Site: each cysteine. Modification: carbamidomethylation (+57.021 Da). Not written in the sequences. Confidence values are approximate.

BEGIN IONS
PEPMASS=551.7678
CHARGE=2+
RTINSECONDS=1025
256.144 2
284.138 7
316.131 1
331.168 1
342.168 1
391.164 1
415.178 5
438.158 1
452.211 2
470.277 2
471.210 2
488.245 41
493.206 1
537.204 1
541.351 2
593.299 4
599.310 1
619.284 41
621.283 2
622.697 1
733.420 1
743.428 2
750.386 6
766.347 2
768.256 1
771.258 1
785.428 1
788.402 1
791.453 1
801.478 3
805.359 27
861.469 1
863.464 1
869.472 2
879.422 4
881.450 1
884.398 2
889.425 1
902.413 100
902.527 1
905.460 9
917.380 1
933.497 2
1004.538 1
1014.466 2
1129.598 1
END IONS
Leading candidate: TVPWMPSER
Probability: 95%
Formula: C49H75N13O14S
Mass error: -6.0 ppm
Explained intensity: 77%
Bonds covered: 4 of 8
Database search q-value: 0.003
Measured neutral mass: 1101.521 Da
Order taken from the database: T1-V2, P6-R9
Annotated peaks:
256.144: internal PW-CO
284.138: internal PW
316.131: internal MPS
415.178: internal PWM
488.245: y4
619.284: y5
805.359: y6
884.398: y7-H2O
902.413: y7

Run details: Proteolytic enzyme: trypsin. Source instrument: timsTOF Pro.